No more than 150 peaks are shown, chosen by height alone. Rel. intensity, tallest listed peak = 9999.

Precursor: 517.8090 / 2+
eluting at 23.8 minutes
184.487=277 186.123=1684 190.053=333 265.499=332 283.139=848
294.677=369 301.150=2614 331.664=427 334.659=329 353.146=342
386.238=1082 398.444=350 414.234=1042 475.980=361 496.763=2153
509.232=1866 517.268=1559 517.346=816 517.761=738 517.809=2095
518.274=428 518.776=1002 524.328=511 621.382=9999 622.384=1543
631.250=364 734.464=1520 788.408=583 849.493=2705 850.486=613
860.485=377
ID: GKDIPIVHR (very strong, 99%)
Modified residues: none | Molecular formula: C46H79N15O12 | Theoretical neutral mass: 1033.6033 Da | Matched intensity: 65% | Bonds covered: 4 of 8 | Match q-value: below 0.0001 | Measured neutral mass: 1033.603 Da | Order not shown by the fragments: G1-K2, I6-R9
Ions assigned: 186.123 b2, 283.139 b3-H2O, 301.150 b3, 386.238 a4, 414.234 b4, 517.809 p++, 524.328 y4, 621.382 y5, 622.384 y5 isotope, 734.464 y6, 849.493 y7

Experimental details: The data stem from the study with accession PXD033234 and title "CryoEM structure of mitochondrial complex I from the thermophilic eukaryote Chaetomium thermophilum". The sample under study is from Thermochaetoides thermophila. Recorded for this sample: material: purified mitochondrial complex I. Enzyme: trypsin. Run on Orbitrap Fusion Lumos, fragmented with HCD.